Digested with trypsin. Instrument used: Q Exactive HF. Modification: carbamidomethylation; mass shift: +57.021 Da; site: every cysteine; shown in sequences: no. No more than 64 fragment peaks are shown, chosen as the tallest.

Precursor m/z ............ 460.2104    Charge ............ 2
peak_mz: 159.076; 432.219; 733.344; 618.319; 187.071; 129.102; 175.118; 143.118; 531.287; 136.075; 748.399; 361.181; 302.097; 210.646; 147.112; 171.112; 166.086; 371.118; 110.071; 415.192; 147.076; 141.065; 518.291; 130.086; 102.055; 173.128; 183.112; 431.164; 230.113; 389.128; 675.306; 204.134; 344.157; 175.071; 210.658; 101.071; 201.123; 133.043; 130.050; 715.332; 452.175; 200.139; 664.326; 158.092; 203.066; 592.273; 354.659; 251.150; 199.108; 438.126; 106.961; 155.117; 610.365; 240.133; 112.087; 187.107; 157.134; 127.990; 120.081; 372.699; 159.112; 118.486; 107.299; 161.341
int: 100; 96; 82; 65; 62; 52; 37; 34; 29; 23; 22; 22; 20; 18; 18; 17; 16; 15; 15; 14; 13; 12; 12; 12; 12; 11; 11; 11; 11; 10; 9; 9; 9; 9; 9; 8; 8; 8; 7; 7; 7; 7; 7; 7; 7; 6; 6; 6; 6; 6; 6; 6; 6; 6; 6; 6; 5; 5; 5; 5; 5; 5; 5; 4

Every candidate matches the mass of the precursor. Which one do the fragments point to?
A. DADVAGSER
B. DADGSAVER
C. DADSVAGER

Best fit: C
For the b and y ions, the match counts are 5 for A, 5 for B and 9 for C.

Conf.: 0.99
Matched peaks: 102.055 imm(E), 112.087 imm(R-NH3), 143.118 int(VA-CO), 158.092 y1-NH3, 159.076 a2, 159.112 int(SV-CO), 171.112 int(VA), 175.071 int(DS-CO), 175.118 y1, 187.071 b2, 187.107 int(SV), 203.066 int(DS), 302.097 b3, 344.157 y3-NH3, 361.181 y3, 371.118 b4-H2O, 389.128 b4, 415.192 y4-NH3, 432.219 y4, 531.287 y5, 618.319 y6, 715.332 y7-H2O, 733.344 y7